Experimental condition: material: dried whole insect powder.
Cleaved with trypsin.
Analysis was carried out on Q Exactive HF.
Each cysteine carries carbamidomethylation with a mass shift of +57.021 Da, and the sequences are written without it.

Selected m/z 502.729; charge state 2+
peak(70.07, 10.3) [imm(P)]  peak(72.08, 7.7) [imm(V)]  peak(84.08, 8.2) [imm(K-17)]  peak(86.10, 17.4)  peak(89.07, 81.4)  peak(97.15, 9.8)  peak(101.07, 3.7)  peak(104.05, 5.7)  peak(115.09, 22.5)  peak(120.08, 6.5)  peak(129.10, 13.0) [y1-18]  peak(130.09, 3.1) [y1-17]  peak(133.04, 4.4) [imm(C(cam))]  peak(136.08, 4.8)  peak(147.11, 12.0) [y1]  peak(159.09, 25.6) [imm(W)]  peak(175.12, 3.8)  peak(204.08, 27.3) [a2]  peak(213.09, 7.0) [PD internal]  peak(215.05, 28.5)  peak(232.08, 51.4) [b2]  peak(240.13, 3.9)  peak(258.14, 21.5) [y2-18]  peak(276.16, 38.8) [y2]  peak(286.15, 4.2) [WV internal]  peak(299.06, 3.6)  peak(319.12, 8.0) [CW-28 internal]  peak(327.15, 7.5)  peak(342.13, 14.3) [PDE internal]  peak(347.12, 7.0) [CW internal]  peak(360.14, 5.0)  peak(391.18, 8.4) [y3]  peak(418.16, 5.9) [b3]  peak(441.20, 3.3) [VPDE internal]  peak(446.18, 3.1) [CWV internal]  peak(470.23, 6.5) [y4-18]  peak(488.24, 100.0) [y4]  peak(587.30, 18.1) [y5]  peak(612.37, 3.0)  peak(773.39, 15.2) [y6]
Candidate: ACWVPDEK (0.99)
Mods: only the fixed ones | Formula: C44H65N11O14S | Calculated mass: 1003.4433 Da | Bonds covered: 6 of 7 | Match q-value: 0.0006 | Neutral mass: 1003.443 Da